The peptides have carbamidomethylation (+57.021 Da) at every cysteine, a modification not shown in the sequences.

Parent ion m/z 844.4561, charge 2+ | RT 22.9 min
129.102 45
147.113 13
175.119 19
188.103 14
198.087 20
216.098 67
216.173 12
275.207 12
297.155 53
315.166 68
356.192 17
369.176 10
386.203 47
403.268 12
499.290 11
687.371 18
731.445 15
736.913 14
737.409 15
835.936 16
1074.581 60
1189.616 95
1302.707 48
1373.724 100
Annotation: 147.113 y1; 275.207 y2; 403.268 y3; 731.445 y6; 1074.581 y9; 1189.616 y10; 1302.707 y11; 1373.724 y12; 687.371 y12++; 736.913 y13++; 216.098 b2; 315.166 b3; 386.203 b4; 499.290 b5; 129.102 y1-H2O; 198.087 b2-H2O; 297.155 b3-H2O; 369.176 b4-NH3; 188.103 a2; 835.936 parent-NH3++; 737.409 y13++ isotope
Plausible peptides:
#1 NTVALDSQQNTIQKK [99%]
Modified residues: none
Calculated mass: 1686.8901 Da
Precursor mass error: +4.5 ppm
Share of listed intensity explained: 94%
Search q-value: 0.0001
Order not fixed by the main ion series: N1-T2, S7-Q9, N10-I12

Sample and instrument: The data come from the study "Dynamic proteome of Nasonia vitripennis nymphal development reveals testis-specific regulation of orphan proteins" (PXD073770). Sample species: Nasonia vitripennis. The proteins were cleaved with trypsin. Spectra from Q Exactive HF.